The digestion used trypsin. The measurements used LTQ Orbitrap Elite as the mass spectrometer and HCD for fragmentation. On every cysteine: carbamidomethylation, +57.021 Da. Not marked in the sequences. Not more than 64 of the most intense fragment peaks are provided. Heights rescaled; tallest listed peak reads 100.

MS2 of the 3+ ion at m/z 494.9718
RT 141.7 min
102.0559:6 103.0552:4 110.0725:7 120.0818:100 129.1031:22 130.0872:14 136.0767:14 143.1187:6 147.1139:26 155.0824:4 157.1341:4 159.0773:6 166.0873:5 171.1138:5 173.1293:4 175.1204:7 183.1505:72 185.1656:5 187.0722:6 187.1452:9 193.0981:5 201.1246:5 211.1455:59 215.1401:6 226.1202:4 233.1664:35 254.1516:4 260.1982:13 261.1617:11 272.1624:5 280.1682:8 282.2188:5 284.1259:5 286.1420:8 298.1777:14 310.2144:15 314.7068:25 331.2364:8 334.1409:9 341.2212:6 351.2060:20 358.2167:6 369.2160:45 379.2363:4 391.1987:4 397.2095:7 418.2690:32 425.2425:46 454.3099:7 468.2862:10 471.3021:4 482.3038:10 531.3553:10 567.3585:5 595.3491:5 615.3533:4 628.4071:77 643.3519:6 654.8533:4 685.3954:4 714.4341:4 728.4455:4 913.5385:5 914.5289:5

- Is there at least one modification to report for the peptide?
  No modifications to list.

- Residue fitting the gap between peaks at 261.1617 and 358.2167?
  For a gap of 97.0550, the match is proline (P), with residue mass 97.0528.

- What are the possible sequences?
  FLPLVDAVPISAIK (99%)

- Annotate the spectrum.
  120.0818: imm F
129.1031: y1-H2O
130.0872: y1-NH3
143.1187: internal AV-CO
147.1139: y1
159.0773: internal SA
171.1138: internal AV
183.1505: internal LP-CO
187.0722: internal DA
201.1246: y4-NH3^2+
211.1455: internal LP
233.1664: a2
254.1516: internal ISA-H2O
260.1982: y2
261.1617: b2
272.1624: internal ISA
280.1682: internal PIS-H2O
286.1420: internal VDA
298.1777: internal PIS
310.2144: internal PLV
314.7068: y6^2+
331.2364: y3
358.2167: b3
369.2160: internal PISA
418.2690: y4
425.2425: internal PLVD
471.3021: b4
482.3038: internal PISAI
531.3553: y5
595.3491: internal PLVDAV
628.4071: y6
685.3954: b6
913.5385: y9

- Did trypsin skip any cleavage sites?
  No, none.